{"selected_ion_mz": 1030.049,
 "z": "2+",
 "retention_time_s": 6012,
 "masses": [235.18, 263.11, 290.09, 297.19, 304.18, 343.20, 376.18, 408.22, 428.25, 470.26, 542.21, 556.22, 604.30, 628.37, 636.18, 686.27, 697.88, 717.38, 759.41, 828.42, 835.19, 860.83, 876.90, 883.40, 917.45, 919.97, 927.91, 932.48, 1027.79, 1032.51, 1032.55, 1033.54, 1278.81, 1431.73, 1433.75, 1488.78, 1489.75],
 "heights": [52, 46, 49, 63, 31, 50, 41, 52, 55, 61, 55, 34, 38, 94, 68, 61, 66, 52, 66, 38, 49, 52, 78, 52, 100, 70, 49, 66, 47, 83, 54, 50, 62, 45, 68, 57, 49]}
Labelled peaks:
  304.18 y3
  628.37 y7
  376.18 b3
  604.30 b5
  717.38 b6
  932.48 b8
  1431.73 b13
  1488.78 b14
  828.42 b7-17
  470.26 int LDLQ
Call: DFLLDLQSGTLDLGPAVTAL (confidence 85%)
Mods: none | Cleavages seen: 7 of 19 | Stretches of unproven order: D1-L3, L4-D5, Q7-S8, G9-L13, P15-V17, T18-L20

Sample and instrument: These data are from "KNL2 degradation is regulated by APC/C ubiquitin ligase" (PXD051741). Material from Arabidopsis thaliana was analysed. The sample: extract: IgG bead affinity purification, in-gel tryptic digest. The enzyme used for digestion was trypsin. The measurements were made on maXis.